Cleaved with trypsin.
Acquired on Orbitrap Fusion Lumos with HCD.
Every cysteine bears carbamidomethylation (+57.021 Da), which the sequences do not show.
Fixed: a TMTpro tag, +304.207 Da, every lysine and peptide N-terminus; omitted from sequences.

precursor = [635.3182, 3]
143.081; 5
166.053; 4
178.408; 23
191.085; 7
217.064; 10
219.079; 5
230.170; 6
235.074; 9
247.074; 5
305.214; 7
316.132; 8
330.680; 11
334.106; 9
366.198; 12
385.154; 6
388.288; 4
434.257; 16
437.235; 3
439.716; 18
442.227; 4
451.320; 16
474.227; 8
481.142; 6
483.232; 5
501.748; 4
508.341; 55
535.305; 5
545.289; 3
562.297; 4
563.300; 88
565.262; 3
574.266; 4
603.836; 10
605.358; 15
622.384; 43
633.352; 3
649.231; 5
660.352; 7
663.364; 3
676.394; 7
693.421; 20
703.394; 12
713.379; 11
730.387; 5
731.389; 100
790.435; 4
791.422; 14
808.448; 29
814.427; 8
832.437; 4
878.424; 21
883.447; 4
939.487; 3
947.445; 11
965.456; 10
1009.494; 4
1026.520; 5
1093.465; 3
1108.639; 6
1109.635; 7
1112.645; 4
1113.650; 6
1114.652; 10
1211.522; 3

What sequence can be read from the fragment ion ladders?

The precursor is at m/z 635.3182, its charge is 3+, and its neutral mass is 1902.933 Da.

Starting from water plus a proton (19.018), the y series reads from the C-terminus:
y1 451.320: +432.302 = K(+304.21)
y2 508.341: +57.021 = G
y3 622.384: +114.043 = N
y4 693.421: +71.037 = A
y5 808.448: +115.027 = D
y6 939.487: +131.039 = M
y7 1026.520: +87.033 = S
What is left from the last y ion to MH+: 877.42 = a stretch of undetermined residues

b series, read from the N-terminus, beginning at a proton (1.007):
b1 434.257: +433.250 = E with the terminal +304.21
b2 563.300: +129.043 = E
b3 660.352: +97.052 = P
b4 731.389: +71.037 = A
b5 878.424: +147.035 = M(+15.99)
b6 965.456: +87.032 = S
b8 1211.522: +246.066 = tentatively D + M, order unknown

Sequence matched: EEPAM(+15.99)SMDANGK (theoretical mass 1902.931 Da).

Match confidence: 0.99
Explained peaks: 451.32 y1+ | 508.34 y2+ | 622.38 y3+ | 693.42 y4+ | 808.45 y5+ | 939.49 y6+ | 1026.52 y7+ | 434.26 b1+ | 563.30 b2+ | 660.35 b3+ | 731.39 b4+ | 878.42 b5+ | 965.46 b6+ | 1211.52 b8+ | 605.36 y3-NH3+ | 676.39 y4-NH3+ | 790.44 y5-H2O+ | 791.42 y5-NH3+ | 1009.49 y7-NH3+ | 545.29 b2-H2O+ | 713.38 b4-H2O+ | 814.43 b5-CH4SO+ | 947.45 b6-H2O+ | 535.31 a2+ | 703.39 a4+ | 191.09 internal AM(+15.99)-CO | 217.06 internal M(+15.99)S-H2O | 219.08 internal AM(+15.99) | 235.07 internal M(+15.99)S | 247.07 internal MD | 316.13 internal PAM(+15.99) | 334.11 internal SMD | 481.14 internal M(+15.99)SMD | 649.23 internal PAM(+15.99)SMD | 305.21 cleaved tag